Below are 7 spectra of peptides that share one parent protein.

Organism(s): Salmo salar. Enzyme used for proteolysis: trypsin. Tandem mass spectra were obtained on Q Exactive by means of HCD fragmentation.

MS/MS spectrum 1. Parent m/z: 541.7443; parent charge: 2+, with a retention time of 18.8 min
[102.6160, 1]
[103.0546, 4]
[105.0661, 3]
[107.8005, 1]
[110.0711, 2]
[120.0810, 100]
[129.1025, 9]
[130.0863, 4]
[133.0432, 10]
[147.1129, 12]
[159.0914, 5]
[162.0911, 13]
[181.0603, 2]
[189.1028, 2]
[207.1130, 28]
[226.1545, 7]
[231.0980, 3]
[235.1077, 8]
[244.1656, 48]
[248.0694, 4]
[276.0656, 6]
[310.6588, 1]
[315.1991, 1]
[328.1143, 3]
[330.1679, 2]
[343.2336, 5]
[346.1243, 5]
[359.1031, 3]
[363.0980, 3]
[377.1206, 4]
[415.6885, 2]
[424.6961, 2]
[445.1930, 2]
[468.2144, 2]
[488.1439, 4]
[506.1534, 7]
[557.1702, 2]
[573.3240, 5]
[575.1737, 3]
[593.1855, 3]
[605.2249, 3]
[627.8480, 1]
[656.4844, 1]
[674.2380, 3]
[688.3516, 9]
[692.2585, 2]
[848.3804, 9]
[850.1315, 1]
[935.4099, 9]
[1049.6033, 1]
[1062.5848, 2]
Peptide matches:
* FSC[Carbamidomethyl]DTEVPK (firm)
Fragment assignments:
| m/z | ion |
|---|---|
| 120.0810 | F immonium |
| 129.1025 | y(1)-H2O |
| 130.0863 | y(1)-NH3 |
| 133.0432 | C(cam) immonium |
| 147.1129 | y(1) |
| 207.1130 | a(2) |
| 226.1545 | y(2)-H2O |
| 231.0980 | internal TE |
| 235.1077 | b(2) |
| 244.1656 | y(2) |
| 248.0694 | internal SC[Carbamidomethyl] |
| 276.0656 | internal C[Carbamidomethyl]D |
| 328.1143 | internal DTE-H2O |
| 330.1679 | internal TEV |
| 343.2336 | y(3) |
| 346.1243 | internal DTE |
| 363.0980 | internal SC[Carbamidomethyl]D |
| 415.6885 | y(7)-H2O++ |
| 424.6961 | y(7)++ |
| 445.1930 | internal DTEV |
| 468.2144 | y(8)++ |
| 506.1534 | internal C[Carbamidomethyl]DTE |
| 573.3240 | y(5) |
| 688.3516 | y(6) |
| 848.3804 | y(7) |
| 935.4099 | y(8) |

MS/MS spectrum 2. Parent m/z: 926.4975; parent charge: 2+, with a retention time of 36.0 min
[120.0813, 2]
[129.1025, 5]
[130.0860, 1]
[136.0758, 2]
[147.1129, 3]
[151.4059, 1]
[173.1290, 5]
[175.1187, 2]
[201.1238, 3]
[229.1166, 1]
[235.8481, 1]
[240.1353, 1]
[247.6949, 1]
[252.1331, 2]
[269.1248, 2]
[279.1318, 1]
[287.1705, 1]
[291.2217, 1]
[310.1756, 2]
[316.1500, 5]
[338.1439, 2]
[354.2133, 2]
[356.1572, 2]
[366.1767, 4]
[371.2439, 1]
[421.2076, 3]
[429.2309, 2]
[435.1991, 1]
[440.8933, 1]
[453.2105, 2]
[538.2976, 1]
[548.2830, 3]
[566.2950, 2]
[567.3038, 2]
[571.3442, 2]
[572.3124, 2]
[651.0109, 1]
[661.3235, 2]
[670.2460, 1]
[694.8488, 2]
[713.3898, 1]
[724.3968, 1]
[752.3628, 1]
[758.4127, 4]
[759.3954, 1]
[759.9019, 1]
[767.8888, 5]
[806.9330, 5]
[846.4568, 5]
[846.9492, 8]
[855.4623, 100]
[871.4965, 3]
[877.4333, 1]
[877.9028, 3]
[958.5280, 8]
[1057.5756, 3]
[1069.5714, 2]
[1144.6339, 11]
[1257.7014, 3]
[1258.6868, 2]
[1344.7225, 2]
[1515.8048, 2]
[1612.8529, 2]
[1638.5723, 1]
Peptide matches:
* AAPPGNSISVSLSVNSPVR (firm)
Fragment assignments:
| m/z | ion |
|---|---|
| 173.1290 | internal SI-CO |
| 175.1187 | y(1) |
| 201.1238 | internal SI |
| 240.1353 | b(3) |
| 252.1331 | internal PPG |
| 269.1248 | internal PGN |
| 354.2133 | y(3)-NH3 |
| 356.1572 | internal PGNS |
| 366.1767 | internal PPGN |
| 371.2439 | y(3) |
| 453.2105 | internal PPGNS |
| 566.2950 | internal PPGNSI |
| 572.3124 | y(5) |
| 758.4127 | y(7) |
| 806.9330 | y(16)++ |
| 846.4568 | y(17)-H2O++ |
| 846.9492 | y(17)-NH3++ |
| 855.4623 | y(17)++ |
| 871.4965 | y(8) |
| 877.4333 | b(10)-NH3 |
| 958.5280 | y(9) |
| 1144.6339 | y(11) |
| 1257.7014 | y(12) |
| 1344.7225 | y(13) |
| 1515.8048 | y(15) |
| 1612.8529 | y(16) |

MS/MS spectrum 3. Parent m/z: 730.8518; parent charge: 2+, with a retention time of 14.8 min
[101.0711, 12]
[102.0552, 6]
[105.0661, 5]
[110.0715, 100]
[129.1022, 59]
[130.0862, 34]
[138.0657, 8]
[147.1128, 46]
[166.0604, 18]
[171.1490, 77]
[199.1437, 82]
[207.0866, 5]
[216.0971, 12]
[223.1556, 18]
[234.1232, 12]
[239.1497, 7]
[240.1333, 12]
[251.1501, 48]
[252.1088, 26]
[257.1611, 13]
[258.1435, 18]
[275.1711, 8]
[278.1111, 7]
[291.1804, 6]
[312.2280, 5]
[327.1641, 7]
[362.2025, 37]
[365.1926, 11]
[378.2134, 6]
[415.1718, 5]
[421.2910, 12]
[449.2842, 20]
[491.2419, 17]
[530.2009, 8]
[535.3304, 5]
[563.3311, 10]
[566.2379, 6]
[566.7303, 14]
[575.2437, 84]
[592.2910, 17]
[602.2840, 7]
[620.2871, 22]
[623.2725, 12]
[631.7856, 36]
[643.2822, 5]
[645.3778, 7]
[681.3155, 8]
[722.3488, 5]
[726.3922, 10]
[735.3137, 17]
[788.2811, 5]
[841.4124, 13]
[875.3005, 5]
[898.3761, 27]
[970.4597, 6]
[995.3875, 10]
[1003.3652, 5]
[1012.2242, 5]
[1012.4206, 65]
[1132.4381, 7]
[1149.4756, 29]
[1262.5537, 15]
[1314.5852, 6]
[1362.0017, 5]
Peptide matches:
* VVIHNYDEESQK (firm)
Fragment assignments:
| m/z | ion |
|---|---|
| 101.0711 | Q immonium |
| 102.0552 | E immonium |
| 110.0715 | H immonium |
| 129.1022 | y(1)-H2O |
| 130.0862 | y(1)-NH3 |
| 147.1128 | y(1) |
| 171.1490 | a(2) |
| 199.1437 | b(2) |
| 216.0971 | internal SQ |
| 223.1556 | internal IH-CO |
| 251.1501 | internal IH |
| 252.1088 | internal HN |
| 257.1611 | y(2)-H2O |
| 258.1435 | y(2)-NH3 |
| 275.1711 | y(2) |
| 278.1111 | internal NY |
| 312.2280 | b(3) |
| 362.2025 | y(3) |
| 365.1926 | internal IHN |
| 415.1718 | internal HNY |
| 421.2910 | a(4) |
| 449.2842 | b(4) |
| 491.2419 | y(4) |
| 530.2009 | internal HNYD |
| 535.3304 | a(5) |
| 563.3311 | b(5) |
| 566.2379 | y(9)-H2O++ |
| 566.7303 | y(9)-NH3++ |
| 575.2437 | y(9)++ |
| 602.2840 | y(5)-H2O |
| 620.2871 | y(5) |
| 623.2725 | y(10)-NH3++ |
| 631.7856 | y(10)++ |
| 681.3155 | y(11)++ |
| 722.3488 | precursor-NH3++ |
| 726.3922 | b(6) |
| 735.3137 | y(6) |
| 841.4124 | b(7) |
| 898.3761 | y(7) |
| 970.4597 | b(8) |
| 995.3875 | y(8)-NH3 |
| 1012.4206 | y(8) |
| 1132.4381 | y(9)-NH3 |
| 1149.4756 | y(9) |
| 1262.5537 | y(10) |
| 1314.5852 | b(11) |

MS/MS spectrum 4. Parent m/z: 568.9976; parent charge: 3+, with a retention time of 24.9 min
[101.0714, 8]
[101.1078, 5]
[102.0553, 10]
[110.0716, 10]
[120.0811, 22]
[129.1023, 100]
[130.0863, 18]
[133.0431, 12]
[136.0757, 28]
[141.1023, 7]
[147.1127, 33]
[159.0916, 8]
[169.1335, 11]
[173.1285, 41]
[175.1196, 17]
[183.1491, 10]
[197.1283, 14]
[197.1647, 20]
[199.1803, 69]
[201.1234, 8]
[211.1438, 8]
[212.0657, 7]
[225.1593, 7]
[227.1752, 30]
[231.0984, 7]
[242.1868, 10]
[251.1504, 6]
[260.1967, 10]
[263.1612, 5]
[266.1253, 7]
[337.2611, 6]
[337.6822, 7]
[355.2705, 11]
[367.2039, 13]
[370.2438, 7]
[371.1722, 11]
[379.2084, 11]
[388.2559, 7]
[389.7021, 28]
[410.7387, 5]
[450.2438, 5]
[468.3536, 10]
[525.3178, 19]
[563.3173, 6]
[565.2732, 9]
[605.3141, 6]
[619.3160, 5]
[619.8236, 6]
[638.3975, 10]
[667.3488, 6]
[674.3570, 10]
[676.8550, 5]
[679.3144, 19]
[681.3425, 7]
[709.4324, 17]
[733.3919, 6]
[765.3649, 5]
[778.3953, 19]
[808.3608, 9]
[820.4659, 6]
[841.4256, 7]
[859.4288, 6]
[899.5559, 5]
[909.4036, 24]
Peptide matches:
* KLILGDNNQALHQLK (firm)
Fragment assignments:
| m/z | ion |
|---|---|
| 101.0714 | Q immonium |
| 101.1078 | a(1) |
| 110.0716 | H immonium |
| 129.1023 | y(1)-H2O |
| 130.0863 | y(1)-NH3 |
| 147.1127 | y(1) |
| 169.1335 | b(3)-H2O++ |
| 225.1593 | b(2)-NH3 |
| 242.1868 | b(2) |
| 260.1967 | y(2) |
| 263.1612 | y(4)++ |
| 337.2611 | b(3)-H2O |
| 355.2705 | b(3) |
| 370.2438 | y(3)-H2O |
| 388.2559 | y(3) |
| 410.7387 | y(7)-NH3++ |
| 450.2438 | internal QALH |
| 468.3536 | b(4) |
| 525.3178 | y(4) |
| 563.3173 | precursor-NH3+++ |
| 619.3160 | y(11)++ |
| 619.8236 | y(11)++ M+1 |
| 638.3975 | y(5) |
| 667.3488 | y(12)-NH3++ |
| 709.4324 | y(6) |
| 820.4659 | y(7)-NH3 |
Further peaks fit a co-eluting peptide: LLTENGEFGR, 2+, precursor 568.29. Ions: y(1) 175.1196, b(2) 227.1752, y(3) 379.2084, y(5) 565.2732, y(6) 679.3144, y(7) 808.3608, y(8) 909.4036

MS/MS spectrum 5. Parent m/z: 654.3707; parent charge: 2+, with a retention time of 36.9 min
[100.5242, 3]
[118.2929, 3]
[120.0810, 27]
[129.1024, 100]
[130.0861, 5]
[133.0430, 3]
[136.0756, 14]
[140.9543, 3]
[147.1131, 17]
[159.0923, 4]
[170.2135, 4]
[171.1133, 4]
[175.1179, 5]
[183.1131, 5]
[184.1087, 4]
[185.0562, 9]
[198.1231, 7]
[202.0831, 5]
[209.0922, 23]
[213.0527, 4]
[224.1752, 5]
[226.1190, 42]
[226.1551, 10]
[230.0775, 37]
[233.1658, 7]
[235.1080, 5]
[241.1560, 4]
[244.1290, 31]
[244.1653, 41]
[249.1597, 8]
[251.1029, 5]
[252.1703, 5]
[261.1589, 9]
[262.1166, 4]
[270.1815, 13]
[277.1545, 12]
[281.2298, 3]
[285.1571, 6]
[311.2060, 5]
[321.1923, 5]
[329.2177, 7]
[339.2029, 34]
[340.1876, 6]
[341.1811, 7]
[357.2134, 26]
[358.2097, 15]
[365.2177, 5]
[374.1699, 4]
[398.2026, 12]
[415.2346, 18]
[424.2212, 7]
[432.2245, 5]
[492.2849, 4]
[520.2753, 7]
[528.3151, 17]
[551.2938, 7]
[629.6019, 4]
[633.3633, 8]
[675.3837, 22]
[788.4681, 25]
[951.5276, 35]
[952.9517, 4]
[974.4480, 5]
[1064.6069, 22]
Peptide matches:
* DKLYLFIGNPK (firm)
Fragment assignments:
| m/z | ion |
|---|---|
| 120.0810 | F immonium |
| 129.1024 | y(1)-H2O |
| 130.0861 | y(1)-NH3 |
| 136.0756 | Y immonium |
| 147.1131 | y(1) |
| 171.1133 | internal IG |
| 226.1190 | b(2)-H2O |
| 226.1551 | y(2)-H2O |
| 233.1658 | internal LF-CO |
| 244.1290 | b(2) |
| 244.1653 | y(2) |
| 249.1597 | internal LY-CO |
| 261.1589 | internal LF |
| 277.1545 | internal LY |
| 285.1571 | internal IGN |
| 329.2177 | a(3) |
| 339.2029 | b(3)-H2O |
| 340.1876 | b(3)-NH3 |
| 341.1811 | y(3)-NH3 |
| 357.2134 | b(3) |
| 358.2097 | y(3) |
| 398.2026 | y(4)-NH3 |
| 415.2346 | y(4) |
| 424.2212 | internal YLF |
| 432.2245 | internal FIGN |
| 492.2849 | a(4) |
| 520.2753 | b(4) |
| 528.3151 | y(5) |
| 633.3633 | b(5) |
| 675.3837 | y(6) |
| 788.4681 | y(7) |
| 951.5276 | y(8) |
| 1064.6069 | y(9) |

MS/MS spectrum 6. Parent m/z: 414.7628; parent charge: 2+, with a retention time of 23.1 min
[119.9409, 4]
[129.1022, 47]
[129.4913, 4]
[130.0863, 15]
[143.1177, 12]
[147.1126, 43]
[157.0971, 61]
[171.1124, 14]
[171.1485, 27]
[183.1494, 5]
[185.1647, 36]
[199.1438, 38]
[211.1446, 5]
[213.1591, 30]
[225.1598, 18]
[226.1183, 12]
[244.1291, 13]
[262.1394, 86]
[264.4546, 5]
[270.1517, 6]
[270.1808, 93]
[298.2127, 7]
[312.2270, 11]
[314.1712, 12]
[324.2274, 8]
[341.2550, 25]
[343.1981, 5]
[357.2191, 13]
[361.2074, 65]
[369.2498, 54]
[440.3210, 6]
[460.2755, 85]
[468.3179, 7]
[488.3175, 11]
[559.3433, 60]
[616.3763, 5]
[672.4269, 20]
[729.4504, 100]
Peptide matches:
* VGLVVVDK (firm)
Fragment assignments:
| m/z | ion |
|---|---|
| 129.1022 | a(2) |
| 130.0863 | y(1)-NH3 |
| 143.1177 | internal GL-CO |
| 147.1126 | y(1) |
| 157.0971 | b(2) |
| 171.1124 | internal GL |
| 171.1485 | internal VV-CO |
| 185.1647 | internal LV-CO |
| 199.1438 | internal VV |
| 213.1591 | internal LV |
| 244.1291 | y(2)-H2O |
| 262.1394 | y(2) |
| 270.1808 | b(3) |
| 298.2127 | internal VVV |
| 312.2270 | internal LVV |
| 314.1712 | internal VVD |
| 341.2550 | a(4) |
| 343.1981 | y(3)-H2O |
| 361.2074 | y(3) |
| 369.2498 | b(4) |
| 440.3210 | a(5) |
| 460.2755 | y(4) |
| 468.3179 | b(5) |
| 559.3433 | y(5) |
| 672.4269 | y(6) |
| 729.4504 | y(7) |

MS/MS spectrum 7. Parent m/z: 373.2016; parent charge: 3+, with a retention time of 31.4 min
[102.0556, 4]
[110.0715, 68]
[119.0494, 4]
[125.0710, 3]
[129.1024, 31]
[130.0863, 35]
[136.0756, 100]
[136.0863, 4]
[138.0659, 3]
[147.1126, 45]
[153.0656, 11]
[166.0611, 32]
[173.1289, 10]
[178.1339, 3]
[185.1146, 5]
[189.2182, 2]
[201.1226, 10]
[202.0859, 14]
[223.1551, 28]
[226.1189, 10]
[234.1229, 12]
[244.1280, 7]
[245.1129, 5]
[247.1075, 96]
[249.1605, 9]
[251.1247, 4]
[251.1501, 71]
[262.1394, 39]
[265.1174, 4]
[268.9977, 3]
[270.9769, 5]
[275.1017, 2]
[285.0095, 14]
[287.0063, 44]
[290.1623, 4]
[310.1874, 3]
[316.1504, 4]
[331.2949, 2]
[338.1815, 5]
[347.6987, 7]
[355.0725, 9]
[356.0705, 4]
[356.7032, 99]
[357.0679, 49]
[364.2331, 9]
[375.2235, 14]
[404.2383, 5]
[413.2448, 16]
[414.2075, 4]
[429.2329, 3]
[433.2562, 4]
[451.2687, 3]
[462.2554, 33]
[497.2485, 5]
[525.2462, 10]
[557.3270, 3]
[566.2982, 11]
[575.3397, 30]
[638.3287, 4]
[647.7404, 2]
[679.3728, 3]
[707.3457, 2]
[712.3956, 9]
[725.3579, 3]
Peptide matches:
* EYIHLSLDK (firm)
Fragment assignments:
| m/z | ion |
|---|---|
| 102.0556 | a(1) |
| 110.0715 | H immonium |
| 129.1024 | y(1)-H2O |
| 130.0863 | y(1)-NH3 |
| 136.0756 | Y immonium |
| 147.1126 | y(1) |
| 173.1289 | internal LS-CO |
| 201.1226 | internal LS |
| 223.1551 | internal IH-CO |
| 244.1280 | y(2)-H2O |
| 245.1129 | y(2)-NH3 |
| 251.1501 | internal IH |
| 262.1394 | y(2) |
| 265.1174 | a(2) |
| 275.1017 | b(2)-H2O |
| 316.1504 | internal SLD |
| 338.1815 | internal HLS |
| 347.6987 | y(6)-H2O++ |
| 356.7032 | y(6)++ |
| 364.2331 | internal IHL |
| 375.2235 | y(3) |
| 404.2383 | y(7)-H2O++ |
| 413.2448 | y(7)++ |
| 429.2329 | internal LSLD |
| 451.2687 | internal IHLS |
| 462.2554 | y(4) |
| 525.2462 | b(4)-H2O |
| 557.3270 | y(5)-H2O |
| 575.3397 | y(5) |
| 638.3287 | b(5)-H2O |
| 712.3956 | y(6) |
| 725.3579 | b(6)-H2O |

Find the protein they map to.
Complement C3 (LOC106569365, A0A1S3LZ12).